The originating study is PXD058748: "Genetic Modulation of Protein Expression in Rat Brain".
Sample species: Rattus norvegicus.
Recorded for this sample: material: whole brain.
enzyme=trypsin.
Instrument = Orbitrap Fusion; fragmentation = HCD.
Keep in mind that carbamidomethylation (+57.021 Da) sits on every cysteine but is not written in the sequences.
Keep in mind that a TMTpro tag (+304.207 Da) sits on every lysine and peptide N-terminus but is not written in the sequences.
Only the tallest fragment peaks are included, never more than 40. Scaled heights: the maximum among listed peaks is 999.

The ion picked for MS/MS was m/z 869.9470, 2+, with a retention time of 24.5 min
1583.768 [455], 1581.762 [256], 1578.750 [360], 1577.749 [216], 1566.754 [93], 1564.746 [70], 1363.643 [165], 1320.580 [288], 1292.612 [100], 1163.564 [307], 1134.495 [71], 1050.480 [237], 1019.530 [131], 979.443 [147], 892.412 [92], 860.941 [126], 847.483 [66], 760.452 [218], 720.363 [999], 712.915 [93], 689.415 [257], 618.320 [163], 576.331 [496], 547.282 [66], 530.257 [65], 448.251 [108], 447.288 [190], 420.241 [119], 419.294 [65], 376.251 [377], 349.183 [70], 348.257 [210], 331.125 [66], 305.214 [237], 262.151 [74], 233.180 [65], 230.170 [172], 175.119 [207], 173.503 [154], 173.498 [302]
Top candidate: AAEIASGDSANVSSR 99%
Mods: only the fixed ones
Molecular formula: C64[13C]7H120N20[15N]2O28
Monoisotopic mass: 1737.8818 Da
Precursor mass error: -1.3 ppm
Cleavages seen: 11 of 14
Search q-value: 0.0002
Species: Rattus norvegicus
Order taken from the database: G7-D8, S9-N11
Fragment ions:
y_1: 175.12
y_2: 262.15
cleaved tag: 305.21
internal ASGD: 331.13
a_1: 348.26
y_3: 349.18
b_1: 376.25
a_2: 419.29
b_2: 447.29
y_4: 448.25
b_3: 576.33
b_4: 689.42
y_7: 720.36
b_5: 760.45
b_6: 847.48
prec-H2O++: 860.94
y_9: 892.41
y_10: 979.44
b_8: 1019.53
y_11: 1050.48
y_12: 1163.56
y_13: 1292.61
y_14: 1363.64